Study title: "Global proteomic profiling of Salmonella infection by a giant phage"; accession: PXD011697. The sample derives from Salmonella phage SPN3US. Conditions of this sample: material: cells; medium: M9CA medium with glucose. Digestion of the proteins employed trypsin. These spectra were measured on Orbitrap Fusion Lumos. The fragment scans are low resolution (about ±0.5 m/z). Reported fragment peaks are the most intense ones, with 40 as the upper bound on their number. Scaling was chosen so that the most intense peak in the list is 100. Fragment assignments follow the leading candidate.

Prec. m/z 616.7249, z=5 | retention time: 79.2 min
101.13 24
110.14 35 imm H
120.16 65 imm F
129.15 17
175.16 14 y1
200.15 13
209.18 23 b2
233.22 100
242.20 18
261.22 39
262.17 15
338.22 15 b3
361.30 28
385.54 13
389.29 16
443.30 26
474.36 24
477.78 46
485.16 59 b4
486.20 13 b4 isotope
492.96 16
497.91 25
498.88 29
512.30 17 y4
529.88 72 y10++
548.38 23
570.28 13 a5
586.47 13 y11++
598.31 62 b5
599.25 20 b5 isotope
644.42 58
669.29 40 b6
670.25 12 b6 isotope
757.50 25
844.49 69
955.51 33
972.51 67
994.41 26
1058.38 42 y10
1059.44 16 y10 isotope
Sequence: HAEFLAQQDGVIHLLHVLPGSASM[Oxidation]SLHR
Conf.: 90%
Close rivals: n/a
Molecular formula: C136H215N41O39S
Matched intensity: 41%
Measured neutral mass: 3078.588 Da
Order taken from the database: H1-A2, Q7-V17, P19-M24, S25-H27